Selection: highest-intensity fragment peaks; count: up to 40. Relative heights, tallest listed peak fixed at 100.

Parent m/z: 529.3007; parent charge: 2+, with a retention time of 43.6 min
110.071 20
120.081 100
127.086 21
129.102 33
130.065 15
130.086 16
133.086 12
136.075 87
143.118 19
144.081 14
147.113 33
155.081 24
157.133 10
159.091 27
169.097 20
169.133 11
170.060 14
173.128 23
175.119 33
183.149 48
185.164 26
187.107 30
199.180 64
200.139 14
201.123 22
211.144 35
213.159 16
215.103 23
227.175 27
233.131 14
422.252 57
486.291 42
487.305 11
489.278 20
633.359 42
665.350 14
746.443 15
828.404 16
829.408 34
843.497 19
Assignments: 120.081: imm. F; 422.252: y7^2; 486.291: y4; 633.359: y5; 129.102: y1-H2O; 147.113: y1; 187.107: a2; 215.103: b2; 843.497: y7; 130.086: y1-NH3; 746.443: y6
Leading candidate: VDPLFPLEK, 99%
Elemental formula: C51H80N10O14 | Monoisotopic mass: 1056.5855 Da | Precursor mass error: +1.2 ppm | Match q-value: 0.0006 | Neutral mass: 1056.587 Da | Stretches of unproven order: V1-D2, P6-E8

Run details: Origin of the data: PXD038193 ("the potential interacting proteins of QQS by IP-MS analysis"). Species sampled: Arabidopsis thaliana. Sample details: material: anthers; time: flower stage 12-15; genotype: wild type; extract: anti-FLAG immunoprecipitation. Enzymatic digestion was performed using trypsin. Data were collected with HCD fragmentation on LTQ.